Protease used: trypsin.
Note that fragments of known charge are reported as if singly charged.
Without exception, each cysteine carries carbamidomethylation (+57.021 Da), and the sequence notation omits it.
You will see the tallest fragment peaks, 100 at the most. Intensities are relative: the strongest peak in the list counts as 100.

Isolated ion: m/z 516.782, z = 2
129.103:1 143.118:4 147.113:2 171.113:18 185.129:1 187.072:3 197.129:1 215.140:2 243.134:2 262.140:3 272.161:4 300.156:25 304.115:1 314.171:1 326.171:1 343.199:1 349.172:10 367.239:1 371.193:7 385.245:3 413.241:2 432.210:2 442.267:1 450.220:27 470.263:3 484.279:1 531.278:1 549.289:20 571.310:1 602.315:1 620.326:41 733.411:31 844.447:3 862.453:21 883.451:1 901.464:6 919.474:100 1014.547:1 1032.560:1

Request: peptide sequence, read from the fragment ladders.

The uncharged mass of the precursor at m/z 516.782 (2+) is 1031.549 Da.

y ions: C-terminus first, starting mass water plus a proton (19.018):
y1 147.113: +128.095 = K
y2 262.140: +115.027 = D
y3 349.172: +87.032 = S
y4 450.220: +101.048 = T
y5 549.289: +99.069 = V
y6 620.326: +71.037 = A
y7 733.411: +113.085 = L/I
y8 862.453: +129.042 = E
y9 919.474: +57.021 = G
Spacing between the final y ion and MH+: 113.08 = L/I

Here is the b series, read from the N-terminus and starting from a proton (1.007):
b2 171.113: +170.106 = a gap, perhaps A + V, or G + L/I
b3 300.156: +129.043 = E
b4 413.241: +113.085 = L/I
b5 484.279: +71.038 = A

With a calculated mass of 1031.550 Da, IGELAVTSDK is the matched peptide. The steps do not tell L from I, so the letters chosen there are not shown by the ladders.

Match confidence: 99%
Matched peaks: y1 +K = 147.11; y2 +D = 262.14; y3 +S = 349.17; y4 +T = 450.22; y5 +V = 549.29; y6 +A = 620.33; y7 +L = 733.41; y8 +E = 862.45; y9 +G = 919.47; b2 +IG = 171.11; b3 +E = 300.16; b4 +L = 413.24; b5 +A = 484.28; y1-H2O = 129.10; y4-H2O = 432.21; y5-H2O = 531.28; y6-H2O = 602.32; y8-H2O = 844.45; y9-H2O = 901.46; a2 = 143.12; a3 = 272.16; a4 = 385.25; precursor = 1032.56; internal LA = 185.13; internal GE = 187.07; internal EL-CO = 215.14; internal EL = 243.13; internal TSD = 304.12; internal ELA = 314.17; internal GELA = 371.19